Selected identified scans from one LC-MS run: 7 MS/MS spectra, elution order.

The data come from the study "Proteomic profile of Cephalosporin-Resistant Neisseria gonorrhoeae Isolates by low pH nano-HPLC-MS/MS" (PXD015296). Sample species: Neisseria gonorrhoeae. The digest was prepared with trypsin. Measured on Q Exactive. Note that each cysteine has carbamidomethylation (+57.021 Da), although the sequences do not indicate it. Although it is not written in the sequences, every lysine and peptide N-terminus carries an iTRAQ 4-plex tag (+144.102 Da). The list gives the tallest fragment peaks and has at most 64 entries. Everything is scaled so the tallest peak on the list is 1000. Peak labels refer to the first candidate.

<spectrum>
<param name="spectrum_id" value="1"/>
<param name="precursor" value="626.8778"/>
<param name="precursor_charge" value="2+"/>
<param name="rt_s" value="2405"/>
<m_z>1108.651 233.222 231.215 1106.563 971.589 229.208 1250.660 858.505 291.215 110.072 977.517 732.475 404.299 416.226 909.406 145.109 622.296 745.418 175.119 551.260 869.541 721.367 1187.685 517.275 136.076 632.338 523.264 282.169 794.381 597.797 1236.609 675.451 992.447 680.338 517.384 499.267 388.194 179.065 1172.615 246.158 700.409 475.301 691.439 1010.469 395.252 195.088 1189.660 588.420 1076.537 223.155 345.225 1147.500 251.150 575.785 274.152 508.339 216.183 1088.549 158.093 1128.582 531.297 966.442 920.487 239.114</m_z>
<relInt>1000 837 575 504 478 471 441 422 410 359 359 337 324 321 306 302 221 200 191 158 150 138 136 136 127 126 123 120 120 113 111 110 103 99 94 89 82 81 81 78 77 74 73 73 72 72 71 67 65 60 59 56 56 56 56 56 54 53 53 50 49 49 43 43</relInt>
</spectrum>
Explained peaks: 971.589 -> y9; 858.505 -> y8; 110.072 -> immonium H; 145.109 -> cleaved tag; 745.418 -> y7; 175.119 -> y1; 632.338 -> y6; 282.169 -> b1; 395.252 -> b2; 345.225 -> y3; 508.339 -> b3; 158.093 -> y1-NH3
Putative IDs:
1) HILLTGEAVR (99%)
Likely interfering peptide: VGDTYNDTHGSAIIK (3+), giving 291.215 -> y1; 404.299 -> y2; 416.226 -> b3; 517.275 -> b4; 517.384 -> y3; 588.420 -> y4; 675.451 -> y5; 680.338 -> b5; 732.475 -> y6; 794.381 -> b6; 909.406 -> b7

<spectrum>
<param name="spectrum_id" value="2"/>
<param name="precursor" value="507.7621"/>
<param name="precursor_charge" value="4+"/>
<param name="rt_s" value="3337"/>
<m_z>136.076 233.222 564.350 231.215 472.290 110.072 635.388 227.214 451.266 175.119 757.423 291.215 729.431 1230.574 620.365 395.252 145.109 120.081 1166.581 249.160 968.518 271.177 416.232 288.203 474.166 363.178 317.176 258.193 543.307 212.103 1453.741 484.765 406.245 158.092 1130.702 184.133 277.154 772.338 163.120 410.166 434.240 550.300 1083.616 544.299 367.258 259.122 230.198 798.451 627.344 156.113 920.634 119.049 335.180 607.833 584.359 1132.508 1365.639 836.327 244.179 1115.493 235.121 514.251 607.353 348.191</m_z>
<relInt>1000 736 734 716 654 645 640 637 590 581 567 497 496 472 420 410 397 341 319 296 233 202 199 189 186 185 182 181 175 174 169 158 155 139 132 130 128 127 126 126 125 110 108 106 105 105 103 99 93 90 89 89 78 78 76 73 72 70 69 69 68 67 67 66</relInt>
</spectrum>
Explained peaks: 136.076 -> immonium Y; 564.350 -> y4; 110.072 -> immonium H; 635.388 -> y5; 451.266 -> y3; 175.119 -> y1; 757.423 -> b5; 729.431 -> a5; 1230.574 -> b9; 620.365 -> b4; 395.252 -> b2; 145.109 -> cleaved tag; 1166.581 -> b9-CH4SO; 249.160 -> int. LY-CO; 968.518 -> b7; 271.177 -> y2-NH3; 288.203 -> y2; 474.166 -> int. PNM[Oxidation]D; 363.178 -> int. HPQ; 258.193 -> b1; 212.103 -> int. PN; 484.765 -> b7++; 158.092 -> y1-NH3; 277.154 -> int. LY; 434.240 -> y3-NH3; 367.258 -> a2; 230.198 -> a1; 798.451 -> y6; 235.121 -> int. HP; 348.191 -> int. YAL
Putative IDs:
1) LHPQHPNM[Oxidation]DYALYLR (99%)

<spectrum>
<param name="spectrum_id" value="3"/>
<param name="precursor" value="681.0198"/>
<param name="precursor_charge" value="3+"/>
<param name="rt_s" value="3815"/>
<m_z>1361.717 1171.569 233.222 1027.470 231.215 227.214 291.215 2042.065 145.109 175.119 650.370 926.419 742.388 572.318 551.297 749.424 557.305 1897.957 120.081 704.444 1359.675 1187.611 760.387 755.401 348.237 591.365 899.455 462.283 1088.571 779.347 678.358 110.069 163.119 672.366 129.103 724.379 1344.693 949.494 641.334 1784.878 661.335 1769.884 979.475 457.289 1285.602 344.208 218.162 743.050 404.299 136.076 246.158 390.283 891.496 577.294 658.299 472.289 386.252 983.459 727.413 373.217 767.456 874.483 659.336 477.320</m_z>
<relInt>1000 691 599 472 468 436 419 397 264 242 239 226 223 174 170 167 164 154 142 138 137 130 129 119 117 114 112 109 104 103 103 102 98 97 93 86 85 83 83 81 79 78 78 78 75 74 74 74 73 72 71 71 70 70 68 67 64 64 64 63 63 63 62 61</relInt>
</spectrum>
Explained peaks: 291.215 -> y1; 145.109 -> cleaved tag; 742.388 -> b7-H2O; 572.318 -> b5; 760.387 -> b7; 348.237 -> y2; 462.283 -> y3; 678.358 -> y5; 641.334 -> y10++; 661.335 -> y5-NH3; 457.289 -> b4; 344.208 -> b3; 659.336 -> b6
Putative IDs:
1) AAGIDSTITEIM[Oxidation]TDNGK (99%)

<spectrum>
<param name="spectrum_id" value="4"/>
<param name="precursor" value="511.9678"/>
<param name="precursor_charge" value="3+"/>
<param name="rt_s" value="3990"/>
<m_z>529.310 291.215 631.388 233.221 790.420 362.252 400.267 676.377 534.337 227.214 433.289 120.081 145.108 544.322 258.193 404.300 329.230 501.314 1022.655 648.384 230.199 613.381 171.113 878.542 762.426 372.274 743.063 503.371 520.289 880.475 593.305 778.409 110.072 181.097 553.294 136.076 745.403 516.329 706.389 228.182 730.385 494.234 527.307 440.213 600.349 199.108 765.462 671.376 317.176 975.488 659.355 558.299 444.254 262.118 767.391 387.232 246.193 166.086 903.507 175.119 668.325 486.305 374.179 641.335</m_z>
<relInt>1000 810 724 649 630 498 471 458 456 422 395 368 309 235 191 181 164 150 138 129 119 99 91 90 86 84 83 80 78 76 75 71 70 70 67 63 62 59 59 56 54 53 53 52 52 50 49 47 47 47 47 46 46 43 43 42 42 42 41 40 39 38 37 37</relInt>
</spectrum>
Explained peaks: 529.310 -> b4; 291.215 -> y1; 631.388 -> y5; 790.420 -> b6; 362.252 -> y2; 400.267 -> b3; 676.377 -> b5; 534.337 -> y4; 433.289 -> y3; 120.081 -> immonium F; 145.108 -> cleaved tag; 258.193 -> b1; 329.230 -> b2; 501.314 -> a4; 648.384 -> a5; 230.199 -> a1; 613.381 -> y5-H2O; 171.113 -> int. PT-CO; 762.426 -> a6; 372.274 -> a3; 181.097 -> int. PT-H2O; 516.329 -> y4-H2O; 199.108 -> int. PT; 262.118 -> int. FN; 903.507 -> b7
Putative IDs:
1) LAAEFNLPTAAK (99%)

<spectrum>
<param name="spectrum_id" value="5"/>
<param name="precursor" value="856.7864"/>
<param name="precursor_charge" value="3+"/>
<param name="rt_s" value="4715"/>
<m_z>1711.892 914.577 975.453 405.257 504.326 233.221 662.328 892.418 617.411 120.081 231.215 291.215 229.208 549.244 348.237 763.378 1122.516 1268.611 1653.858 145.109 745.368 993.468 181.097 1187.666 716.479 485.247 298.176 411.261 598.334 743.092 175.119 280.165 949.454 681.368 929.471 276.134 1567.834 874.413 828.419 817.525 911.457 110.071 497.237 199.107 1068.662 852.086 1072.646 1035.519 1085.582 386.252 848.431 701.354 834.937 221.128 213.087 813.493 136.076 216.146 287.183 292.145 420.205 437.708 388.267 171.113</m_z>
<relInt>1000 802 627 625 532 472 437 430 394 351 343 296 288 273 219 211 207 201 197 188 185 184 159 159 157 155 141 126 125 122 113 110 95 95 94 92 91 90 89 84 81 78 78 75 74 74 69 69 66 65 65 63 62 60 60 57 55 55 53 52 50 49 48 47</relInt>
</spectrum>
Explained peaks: 914.577 -> y8; 975.453 -> b7-H2O; 405.257 -> y3; 504.326 -> y4; 662.328 -> b4; 892.418 -> b6; 617.411 -> y5; 120.081 -> immonium F; 291.215 -> y1; 549.244 -> b3; 348.237 -> y2; 763.378 -> b5; 1122.516 -> b8-H2O; 145.109 -> cleaved tag; 745.368 -> b5-H2O; 993.468 -> b7; 181.097 -> int. TP-H2O; 1187.666 -> y11; 716.479 -> y6; 485.247 -> b3-CH4SO; 298.176 -> int. PTV; 411.261 -> int. PTVI; 598.334 -> b4-CH4SO; 280.165 -> int. PTV-H2O; 929.471 -> b7-CH4SO; 276.134 -> int. FQ; 874.413 -> b6-H2O; 828.419 -> b6-CH4SO; 817.525 -> y7; 199.107 -> int. TP; 1072.646 -> y10; 292.145 -> b1; 420.205 -> b2; 171.113 -> int. TP-CO
Putative IDs:
1) M[Oxidation]QELTETFQIDGTPTVIVGGK (99%)

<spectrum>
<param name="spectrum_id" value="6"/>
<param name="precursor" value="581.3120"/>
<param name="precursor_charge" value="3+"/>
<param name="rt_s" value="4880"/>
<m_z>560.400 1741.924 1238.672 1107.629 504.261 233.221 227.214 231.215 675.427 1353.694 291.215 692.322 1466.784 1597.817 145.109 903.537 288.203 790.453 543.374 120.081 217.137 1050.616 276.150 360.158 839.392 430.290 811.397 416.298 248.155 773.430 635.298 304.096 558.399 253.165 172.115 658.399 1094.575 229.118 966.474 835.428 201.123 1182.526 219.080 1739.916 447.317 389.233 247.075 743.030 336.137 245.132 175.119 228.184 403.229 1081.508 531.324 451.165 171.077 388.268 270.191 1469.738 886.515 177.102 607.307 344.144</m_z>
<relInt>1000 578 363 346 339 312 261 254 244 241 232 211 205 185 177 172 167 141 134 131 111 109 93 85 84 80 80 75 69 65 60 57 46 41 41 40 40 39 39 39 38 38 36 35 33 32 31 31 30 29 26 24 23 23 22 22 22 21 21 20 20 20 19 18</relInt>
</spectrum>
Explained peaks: 560.400 -> y3; 1741.924 -> p; 1238.672 -> y9; 1107.629 -> y8; 504.261 -> b3; 675.427 -> y4; 1353.694 -> y10; 291.215 -> y1; 692.322 -> b5; 1466.784 -> y11; 145.109 -> cleaved tag; 903.537 -> y6; 790.453 -> y5; 543.374 -> y3-NH3; 120.081 -> immonium F; 276.150 -> b1; 360.158 -> int. LDM; 839.392 -> b6; 430.290 -> y2-NH3; 811.397 -> a6; 248.155 -> a1; 773.430 -> y5-NH3; 635.298 -> b4; 304.096 -> int. DMG; 658.399 -> y4-NH3; 229.118 -> int. LD; 201.123 -> int. LD-CO; 1182.526 -> b9; 219.080 -> int. DM-CO; 447.317 -> y2; 389.233 -> b2; 247.075 -> int. DM; 336.137 -> int. MGF; 451.165 -> int. DMGF; 270.191 -> int. IR; 886.515 -> y6-NH3; 607.307 -> a4; 344.144 -> int. IDD
Putative IDs:
1) MLDMGFIDDIRK (99%)

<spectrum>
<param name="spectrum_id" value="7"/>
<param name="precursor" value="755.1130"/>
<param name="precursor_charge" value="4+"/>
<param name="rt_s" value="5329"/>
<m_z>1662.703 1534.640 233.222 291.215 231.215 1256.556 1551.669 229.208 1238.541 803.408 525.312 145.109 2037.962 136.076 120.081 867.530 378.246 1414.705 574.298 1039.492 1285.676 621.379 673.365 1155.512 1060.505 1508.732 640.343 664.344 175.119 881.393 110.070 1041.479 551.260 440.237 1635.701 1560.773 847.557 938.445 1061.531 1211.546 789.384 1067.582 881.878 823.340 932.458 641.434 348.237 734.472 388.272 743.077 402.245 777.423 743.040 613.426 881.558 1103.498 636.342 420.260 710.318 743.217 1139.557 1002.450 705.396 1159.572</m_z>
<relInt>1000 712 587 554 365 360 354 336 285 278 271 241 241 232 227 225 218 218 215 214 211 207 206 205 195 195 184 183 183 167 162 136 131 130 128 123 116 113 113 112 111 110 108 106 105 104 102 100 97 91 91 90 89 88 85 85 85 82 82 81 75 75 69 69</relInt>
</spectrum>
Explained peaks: 145.109 -> cleaved tag; 867.530 -> b6; 1414.705 -> b11; 1039.492 -> y9-CH4SO; 1285.676 -> b10; 175.119 -> y1; 110.070 -> immonium H; 440.237 -> y3; 938.445 -> y8-CH4SO; 1067.582 -> b8-H2O; 641.434 -> b4; 613.426 -> a4; 1103.498 -> y9; 1002.450 -> y8
Putative IDs:
1) RINLPEMSAEEVGNMVTSVM[Oxidation]NDHQR (90%)